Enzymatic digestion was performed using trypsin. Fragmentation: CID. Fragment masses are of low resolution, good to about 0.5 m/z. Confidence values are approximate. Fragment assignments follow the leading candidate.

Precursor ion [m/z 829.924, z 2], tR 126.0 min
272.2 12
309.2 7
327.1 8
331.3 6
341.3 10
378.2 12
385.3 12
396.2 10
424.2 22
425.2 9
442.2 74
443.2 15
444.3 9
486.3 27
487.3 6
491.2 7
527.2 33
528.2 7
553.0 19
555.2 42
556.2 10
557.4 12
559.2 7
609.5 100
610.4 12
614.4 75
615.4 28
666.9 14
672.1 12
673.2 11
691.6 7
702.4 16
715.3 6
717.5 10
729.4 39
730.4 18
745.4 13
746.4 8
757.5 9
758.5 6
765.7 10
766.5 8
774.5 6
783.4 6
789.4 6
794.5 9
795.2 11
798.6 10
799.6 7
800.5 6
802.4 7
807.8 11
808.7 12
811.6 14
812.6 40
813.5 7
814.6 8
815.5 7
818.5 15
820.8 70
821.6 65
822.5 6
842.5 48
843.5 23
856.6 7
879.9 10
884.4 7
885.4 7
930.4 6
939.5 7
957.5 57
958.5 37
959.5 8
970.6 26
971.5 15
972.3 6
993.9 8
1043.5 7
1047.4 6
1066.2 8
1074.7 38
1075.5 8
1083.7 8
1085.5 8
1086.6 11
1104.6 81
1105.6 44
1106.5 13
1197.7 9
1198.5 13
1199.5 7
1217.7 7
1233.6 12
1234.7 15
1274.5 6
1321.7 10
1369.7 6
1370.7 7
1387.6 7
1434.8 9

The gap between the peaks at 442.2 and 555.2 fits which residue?
The spacing of 113.0 matches leucine or isoleucine (L/I), whose residue mass is 113.1.

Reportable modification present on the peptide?
Affirmative: cyclisation to pyroglutamate on the N-terminus.

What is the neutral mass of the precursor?
1657.833 Da, i.e. (m/z − 1.00728) × 2.

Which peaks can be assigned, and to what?
272.2 [y2 +PR], 385.3 [y3 +L], 486.3 [y4 +T], 614.4 [y5 +K], 729.4 [y6 +D], 842.5 [y7 +L], 957.5 [y8 +D], 1104.6 [y9 +F], 553.0 [y9^2+], 1217.7 [y10 +I], 609.5 [y10^2+], 666.9 [y11^2+ +D], 717.5 [y12^2+ +T], 774.5 [y13^2+ +N], 327.1 [b3 +(-17.03)-QNT], 442.2 [b4 +D], 555.2 [b5 +I], 702.4 [b6 +F], 930.4 [b8 +DL], 1274.5 [b11 +DKT], 1387.6 [b12 +L], 939.5 [y8-H2O], 1086.6 [y9-H2O], 309.2 [b3-H2O], 424.2 [b4-H2O], 1369.7 [b12-H2O], 1370.7 [b12-NH3], 527.2 [a5], 820.8 [p-H2O^2+], 443.2 [b4 isotope], 487.3 [y4 isotope], 556.2 [b5 isotope], 615.4 [y5 isotope], 730.4 [y6 isotope], 843.5 [y7 isotope], 958.5 [y8 isotope], 1105.6 [y9 isotope]

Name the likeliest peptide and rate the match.
- (-17.03)-QNTDIFDLDKTLPR (0.99)

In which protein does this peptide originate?
Small ribosomal subunit protein uS2m (A0A8W8KRE3), residues 146 to 159; the same sequence is also encoded elsewhere (other genes: 1).

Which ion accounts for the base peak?
m/z 609.5, ion y10^2+, the last 10 residues (IFDLDKTLPR), charge 2+.

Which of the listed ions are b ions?
b3, b4, b5, b6, b8, b11 and b12.

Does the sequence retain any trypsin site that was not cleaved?
1 in total, after K10.